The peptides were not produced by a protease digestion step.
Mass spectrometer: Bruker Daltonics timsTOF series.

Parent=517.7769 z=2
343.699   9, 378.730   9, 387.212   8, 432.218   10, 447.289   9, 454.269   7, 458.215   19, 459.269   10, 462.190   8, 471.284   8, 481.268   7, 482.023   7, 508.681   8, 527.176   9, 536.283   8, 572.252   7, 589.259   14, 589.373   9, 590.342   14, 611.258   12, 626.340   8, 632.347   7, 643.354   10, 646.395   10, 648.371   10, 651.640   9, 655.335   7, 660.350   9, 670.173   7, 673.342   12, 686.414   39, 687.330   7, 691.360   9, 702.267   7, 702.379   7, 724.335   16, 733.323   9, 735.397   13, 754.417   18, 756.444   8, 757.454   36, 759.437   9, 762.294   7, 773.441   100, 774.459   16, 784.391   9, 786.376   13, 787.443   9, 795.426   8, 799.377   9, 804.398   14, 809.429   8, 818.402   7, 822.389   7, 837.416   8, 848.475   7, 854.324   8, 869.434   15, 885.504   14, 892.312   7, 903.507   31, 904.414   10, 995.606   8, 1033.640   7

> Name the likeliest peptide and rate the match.
MEQSIKSVL - 99%

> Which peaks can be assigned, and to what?
y6 646.395; y7 774.459; y8 903.507; b5 589.259; b7 804.398; y7-18 756.444; y7-17 757.454; y7-18^2 378.730; y8-18 885.504; b5-17 572.252; b7-18 786.376; internal EQSI 458.215

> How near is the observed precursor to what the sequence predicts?
m/z calculated: 517.7812. Resulting error: -8.2 ppm.

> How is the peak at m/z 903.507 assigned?
Peak at m/z 903.507, assigned y8: the last 8 residues (EQSIKSVL), charge 1+.